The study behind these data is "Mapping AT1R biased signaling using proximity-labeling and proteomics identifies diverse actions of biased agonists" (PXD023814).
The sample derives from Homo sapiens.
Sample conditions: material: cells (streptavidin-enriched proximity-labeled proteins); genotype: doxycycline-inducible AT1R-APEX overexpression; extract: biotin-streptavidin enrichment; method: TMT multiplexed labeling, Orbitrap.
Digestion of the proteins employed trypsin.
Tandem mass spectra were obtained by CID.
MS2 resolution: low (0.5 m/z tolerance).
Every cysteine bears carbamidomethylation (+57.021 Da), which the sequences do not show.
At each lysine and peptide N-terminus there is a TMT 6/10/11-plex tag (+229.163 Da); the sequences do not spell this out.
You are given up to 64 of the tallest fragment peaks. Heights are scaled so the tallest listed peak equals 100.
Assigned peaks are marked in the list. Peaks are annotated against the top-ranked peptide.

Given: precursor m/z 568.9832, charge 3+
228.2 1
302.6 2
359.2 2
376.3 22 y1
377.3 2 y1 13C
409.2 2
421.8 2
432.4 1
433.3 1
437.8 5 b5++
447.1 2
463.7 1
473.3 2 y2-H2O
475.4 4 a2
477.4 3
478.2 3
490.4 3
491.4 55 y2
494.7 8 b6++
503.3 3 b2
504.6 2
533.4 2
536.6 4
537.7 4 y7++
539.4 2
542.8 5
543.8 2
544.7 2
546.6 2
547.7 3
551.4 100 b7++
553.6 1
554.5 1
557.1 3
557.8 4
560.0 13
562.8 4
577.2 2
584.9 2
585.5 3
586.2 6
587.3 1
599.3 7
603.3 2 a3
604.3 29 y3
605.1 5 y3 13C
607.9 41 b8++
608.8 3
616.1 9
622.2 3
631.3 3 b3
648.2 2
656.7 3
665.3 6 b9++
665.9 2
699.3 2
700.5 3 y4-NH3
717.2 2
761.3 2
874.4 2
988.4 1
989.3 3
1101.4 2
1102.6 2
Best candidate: CLQNENLIDK [confident, 99%]
Formula: C67[13C]8H127N17[15N]2O23S
Calculated monoisotopic mass: 1703.9282 Da
Share of listed intensity explained: 70%
Bond coverage: 7 of 9
Taxon: Homo sapiens
Residues the ladder does not order: C1-L2, N4-E5